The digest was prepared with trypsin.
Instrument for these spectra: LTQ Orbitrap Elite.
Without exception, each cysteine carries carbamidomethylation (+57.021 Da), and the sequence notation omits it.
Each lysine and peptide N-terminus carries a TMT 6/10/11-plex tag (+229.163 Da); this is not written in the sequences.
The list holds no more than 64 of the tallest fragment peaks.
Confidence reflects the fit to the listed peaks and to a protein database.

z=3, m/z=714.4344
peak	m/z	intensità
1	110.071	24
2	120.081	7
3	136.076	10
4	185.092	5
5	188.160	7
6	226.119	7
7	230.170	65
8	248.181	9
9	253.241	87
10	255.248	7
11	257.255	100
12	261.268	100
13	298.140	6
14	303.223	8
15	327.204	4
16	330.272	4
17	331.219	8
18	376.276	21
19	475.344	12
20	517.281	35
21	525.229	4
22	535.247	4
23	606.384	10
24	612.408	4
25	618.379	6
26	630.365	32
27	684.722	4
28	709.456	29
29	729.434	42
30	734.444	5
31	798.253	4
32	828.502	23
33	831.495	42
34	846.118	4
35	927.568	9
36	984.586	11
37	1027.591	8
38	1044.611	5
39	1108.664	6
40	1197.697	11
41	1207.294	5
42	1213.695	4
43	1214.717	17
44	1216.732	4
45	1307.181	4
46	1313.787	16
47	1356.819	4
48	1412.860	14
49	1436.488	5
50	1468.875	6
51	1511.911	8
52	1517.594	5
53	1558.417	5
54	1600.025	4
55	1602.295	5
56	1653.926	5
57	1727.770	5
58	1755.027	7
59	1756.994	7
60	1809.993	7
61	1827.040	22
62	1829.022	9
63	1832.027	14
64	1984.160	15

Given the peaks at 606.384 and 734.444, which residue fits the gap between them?
The observed gap, 128.060, agrees with the residue mass of glutamine (Q), 128.059.

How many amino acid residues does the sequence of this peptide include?
Length: 16 residues.

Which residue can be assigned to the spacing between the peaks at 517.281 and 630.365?
They sit 113.084 apart, and that matches leucine or isoleucine (L/I) (residue mass 113.084).

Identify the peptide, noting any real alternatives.
TADIVVVGIGRPQMVK (confident)

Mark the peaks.
230.170 intact tag
303.223 a1
327.204 int. VGIG
331.219 b1
376.276 y1
475.344 y2
517.281 b3
606.384 y3
630.365 b4
729.434 b5
734.444 y4
828.502 b6
831.495 y5
927.568 b7
984.586 b8
1027.591 y7-NH3
1044.611 y7
1197.697 y9-NH3
1214.717 y9
1313.787 y10
1412.860 y11
1511.911 y12